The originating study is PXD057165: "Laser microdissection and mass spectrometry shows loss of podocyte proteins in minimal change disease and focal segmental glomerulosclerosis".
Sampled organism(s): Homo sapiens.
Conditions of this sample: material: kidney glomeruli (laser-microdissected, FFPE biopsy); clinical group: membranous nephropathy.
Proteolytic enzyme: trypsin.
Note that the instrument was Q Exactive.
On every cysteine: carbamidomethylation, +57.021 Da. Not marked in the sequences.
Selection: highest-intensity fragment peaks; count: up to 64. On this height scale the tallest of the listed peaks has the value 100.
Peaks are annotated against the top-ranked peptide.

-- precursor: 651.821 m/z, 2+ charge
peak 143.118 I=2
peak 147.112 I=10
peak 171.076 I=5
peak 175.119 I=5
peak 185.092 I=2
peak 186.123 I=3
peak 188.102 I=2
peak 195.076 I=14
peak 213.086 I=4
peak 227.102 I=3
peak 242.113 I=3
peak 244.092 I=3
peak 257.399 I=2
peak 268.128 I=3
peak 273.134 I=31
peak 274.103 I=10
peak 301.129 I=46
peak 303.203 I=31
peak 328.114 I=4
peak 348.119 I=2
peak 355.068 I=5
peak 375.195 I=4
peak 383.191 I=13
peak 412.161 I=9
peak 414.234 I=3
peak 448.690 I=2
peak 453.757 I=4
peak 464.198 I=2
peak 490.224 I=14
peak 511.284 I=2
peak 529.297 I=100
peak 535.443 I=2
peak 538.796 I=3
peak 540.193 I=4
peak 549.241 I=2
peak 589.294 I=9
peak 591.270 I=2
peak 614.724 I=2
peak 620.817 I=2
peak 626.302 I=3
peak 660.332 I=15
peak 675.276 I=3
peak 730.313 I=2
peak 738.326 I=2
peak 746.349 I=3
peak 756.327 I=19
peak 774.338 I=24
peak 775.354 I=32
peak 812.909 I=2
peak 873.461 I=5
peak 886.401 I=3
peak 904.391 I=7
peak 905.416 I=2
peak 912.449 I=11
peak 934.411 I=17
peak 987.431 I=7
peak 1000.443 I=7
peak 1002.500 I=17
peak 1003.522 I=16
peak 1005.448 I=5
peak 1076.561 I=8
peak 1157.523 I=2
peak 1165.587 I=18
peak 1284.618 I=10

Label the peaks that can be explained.
y1	147.112
y2	303.203
y4	529.297
y8	873.461
y9	1002.500
y10	1165.587
b2	301.129
b6	675.276
b7	774.338
b9	1000.443
y3-18	414.234
y4-18	511.284
b3-18	412.161
b7-18	756.327
a2	273.134
a7	746.349
internal-PE	227.102
internal-EGS	274.103
internal-PEK(+27.99)	383.191

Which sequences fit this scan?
{"HYEGSTVPEK(+27.99)K": "probable, 90%"}

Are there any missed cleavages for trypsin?
No missed sites.

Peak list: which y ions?
y1, y2, y4, y8, y9 and y10.